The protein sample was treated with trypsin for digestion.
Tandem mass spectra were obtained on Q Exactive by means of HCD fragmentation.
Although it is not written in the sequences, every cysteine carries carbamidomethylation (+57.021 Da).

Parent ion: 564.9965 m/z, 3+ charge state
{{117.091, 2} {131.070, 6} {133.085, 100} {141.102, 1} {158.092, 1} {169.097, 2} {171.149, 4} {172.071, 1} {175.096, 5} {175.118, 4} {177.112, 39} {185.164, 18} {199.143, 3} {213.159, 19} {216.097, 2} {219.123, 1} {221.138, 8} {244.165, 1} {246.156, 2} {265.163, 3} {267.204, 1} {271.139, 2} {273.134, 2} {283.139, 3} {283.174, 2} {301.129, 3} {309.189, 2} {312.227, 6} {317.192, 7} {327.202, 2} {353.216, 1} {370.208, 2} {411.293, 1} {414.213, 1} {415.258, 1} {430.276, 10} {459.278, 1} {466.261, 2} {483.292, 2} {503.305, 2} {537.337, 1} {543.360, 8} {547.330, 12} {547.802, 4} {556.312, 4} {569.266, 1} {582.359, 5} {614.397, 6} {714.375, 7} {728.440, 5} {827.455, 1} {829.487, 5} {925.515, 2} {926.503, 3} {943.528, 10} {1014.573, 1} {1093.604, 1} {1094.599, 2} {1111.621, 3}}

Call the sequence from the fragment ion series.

Precursor record: m/z 564.9965 | charge 3+ | neutral mass 1691.968 Da.

The y ions, taken from the C-terminus, build up from water plus a proton (19.018):
y1 175.118: +156.100 = R
y2 246.156: +71.038 = A
y3 317.192: +71.036 = A
y4 430.276: +113.084 = L/I
y5 543.360: +113.084 = L/I
y6 614.397: +71.037 = A
y7 728.440: +114.043 = N
y8 829.487: +101.047 = T
y9 943.528: +114.041 = N
y10 1014.573: +71.045 = A
y11 1111.621: +97.048 = P
Remainder from the last y ion to MH+: 581.35 = a stretch of undetermined residues

b ladder as read from the N-terminus, with a proton (1.007) as the base:
b2 213.159: +212.152 = maybe L/I + V; order not shown
b3 312.227: +99.068 = V
b4 411.293: +99.066 = V
b6 582.359: +171.066 = maybe G + N; order not shown

Partial sequence: [212.152]VV[171.066]PANTNALLAAR. Read L as L or I.

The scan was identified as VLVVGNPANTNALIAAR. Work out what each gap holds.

212.152 = VL (calculated 212.152)
171.066 = GN (calculated 171.064)
Its calculated mass is 1691.968 Da, and the precursor gives 1691.968.

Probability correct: 99%
Fragment assignments: 158.092 -> y(1)-NH3 | 175.118 -> y(1) | 185.164 -> a(2) | 213.159 -> b(2) | 246.156 -> y(2) | 271.139 -> int. VGN | 283.139 -> int. NPA | 312.227 -> b(3) | 317.192 -> y(3) | 370.208 -> int. VVGN | 411.293 -> b(4) | 430.276 -> y(4) | 543.360 -> y(5) | 547.802 -> y(11)-NH3^2+ | 556.312 -> y(11)^2+ | 569.266 -> int. PANTNA | 582.359 -> b(6) | 614.397 -> y(6) | 728.440 -> y(7) | 829.487 -> y(8) | 925.515 -> y(9)-H2O | 926.503 -> y(9)-NH3 | 943.528 -> y(9) | 1014.573 -> y(10) | 1093.604 -> y(11)-H2O | 1094.599 -> y(11)-NH3 | 1111.621 -> y(11)